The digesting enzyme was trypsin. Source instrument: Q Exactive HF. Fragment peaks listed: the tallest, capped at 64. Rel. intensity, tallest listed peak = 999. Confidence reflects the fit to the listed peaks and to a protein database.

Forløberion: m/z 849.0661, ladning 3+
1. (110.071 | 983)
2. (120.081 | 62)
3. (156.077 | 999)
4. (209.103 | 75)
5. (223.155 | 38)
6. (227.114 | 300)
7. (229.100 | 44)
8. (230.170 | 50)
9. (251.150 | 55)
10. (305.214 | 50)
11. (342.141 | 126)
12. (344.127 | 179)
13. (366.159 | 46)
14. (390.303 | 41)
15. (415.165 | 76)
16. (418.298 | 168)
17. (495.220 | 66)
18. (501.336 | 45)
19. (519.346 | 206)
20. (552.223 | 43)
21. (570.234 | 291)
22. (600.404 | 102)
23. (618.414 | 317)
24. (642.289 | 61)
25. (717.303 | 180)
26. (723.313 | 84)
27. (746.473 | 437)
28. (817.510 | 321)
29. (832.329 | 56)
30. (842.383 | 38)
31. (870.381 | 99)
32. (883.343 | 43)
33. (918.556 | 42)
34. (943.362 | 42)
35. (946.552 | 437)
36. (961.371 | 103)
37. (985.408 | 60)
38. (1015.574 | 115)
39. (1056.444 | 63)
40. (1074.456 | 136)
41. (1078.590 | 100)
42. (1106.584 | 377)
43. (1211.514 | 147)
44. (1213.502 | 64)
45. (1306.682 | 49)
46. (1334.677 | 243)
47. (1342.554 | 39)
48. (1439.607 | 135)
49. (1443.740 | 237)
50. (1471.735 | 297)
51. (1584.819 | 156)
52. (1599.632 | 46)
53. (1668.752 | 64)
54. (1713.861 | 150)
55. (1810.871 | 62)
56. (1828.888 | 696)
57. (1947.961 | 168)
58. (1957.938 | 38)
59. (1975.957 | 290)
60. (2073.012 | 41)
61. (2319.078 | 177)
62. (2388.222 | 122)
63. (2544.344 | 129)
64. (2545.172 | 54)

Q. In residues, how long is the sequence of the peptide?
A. Its length is 19 residues.

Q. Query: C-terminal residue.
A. The residue is histidine (H).

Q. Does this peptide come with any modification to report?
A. Yes, the peptide carries a TMTpro tag on the N-terminus and carbamidomethylation on C7.

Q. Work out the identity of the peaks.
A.
156.08	y1
227.11	y2
342.14	y3
570.23	y5
717.30	y6
832.33	y7
961.37	y8
1074.46	y9
1211.51	y10
1342.55	y11
1439.61	y12
1599.63	y13
418.30	b1
519.35	b2
618.41	b3
746.47	b4
817.51	b5
946.55	b6
1106.58	b7
1334.68	b9
1471.74	b10
1584.82	b11
1713.86	b12
1828.89	b13
1975.96	b14
2073.01	b15
2319.08	b17
209.10	y2-H2O
552.22	y5-H2O
943.36	y8-H2O
1056.44	y9-H2O
501.34	b2-H2O
600.40	b3-H2O
1810.87	b13-H2O
1957.94	b14-H2O
390.30	a1
918.56	a6
1078.59	a7
1306.68	a9
1443.74	a10
1947.96	a14
2545.17	parent
223.16	HL-CO internal
229.10	PM internal
251.15	HL internal
344.13	PMD internal
366.16	PMH internal
415.17	PMDA internal
495.22	HLED internal
723.31	PMHLED internal
110.07	H immonium
120.08	F immonium
305.21	intact tag

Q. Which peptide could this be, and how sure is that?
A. [TMTpro]-LTVQAEC[Carbamidomethyl]PMHLEDFPMDAH (99%)